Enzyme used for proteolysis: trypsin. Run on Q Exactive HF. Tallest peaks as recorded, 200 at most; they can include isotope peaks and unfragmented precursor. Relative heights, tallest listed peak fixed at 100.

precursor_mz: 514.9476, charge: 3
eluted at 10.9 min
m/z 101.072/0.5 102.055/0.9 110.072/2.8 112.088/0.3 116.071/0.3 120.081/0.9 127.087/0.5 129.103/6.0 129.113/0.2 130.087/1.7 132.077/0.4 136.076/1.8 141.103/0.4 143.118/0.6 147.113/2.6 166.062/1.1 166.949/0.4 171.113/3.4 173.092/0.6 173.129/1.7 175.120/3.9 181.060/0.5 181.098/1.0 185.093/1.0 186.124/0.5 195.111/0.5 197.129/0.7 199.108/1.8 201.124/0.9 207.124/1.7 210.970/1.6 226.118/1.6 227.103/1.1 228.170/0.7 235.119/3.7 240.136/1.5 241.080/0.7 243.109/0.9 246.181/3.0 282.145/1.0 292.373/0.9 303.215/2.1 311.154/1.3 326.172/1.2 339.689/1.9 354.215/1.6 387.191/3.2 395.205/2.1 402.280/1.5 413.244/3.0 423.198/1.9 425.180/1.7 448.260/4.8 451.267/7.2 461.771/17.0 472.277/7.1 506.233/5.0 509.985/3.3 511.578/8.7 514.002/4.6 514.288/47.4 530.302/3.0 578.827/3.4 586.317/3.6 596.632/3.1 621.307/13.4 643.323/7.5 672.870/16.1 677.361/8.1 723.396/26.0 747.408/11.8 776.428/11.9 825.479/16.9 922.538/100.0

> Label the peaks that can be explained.
147.113 y1 | 246.181 y2 | 472.277 y4 | 825.479 y7 | 413.244 y7^2 | 922.538 y8 | 461.771 y8^2 | 530.302 y9^2 | 578.827 y10^2 | 672.870 y12^2 | 723.396 y13^2 | 199.108 b2 | 387.191 b4 | 621.307 b6 | 311.154 b6^2 | 129.103 y1-18 | 130.087 y1-17 | 228.170 y2-18 | 181.098 b2-18 | 282.145 b3-18 | 171.113 a2 | 185.093 int(SP) | 195.111 int(PP) | 207.124 int(PH-28) | 226.118 int(PQ) | 227.103 int(PE) | 235.119 int(PH) | 326.172 int(PEV) | 354.215 int(PQK) | 423.198 int(TSPH) | 451.267 int(PPQK) | 677.361 int(PPQKPE) | 101.072 imm(Q) | 102.055 imm(E) | 110.072 imm(H)

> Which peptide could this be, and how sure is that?
PTTSPHPPQKPEVK (confident, 99%)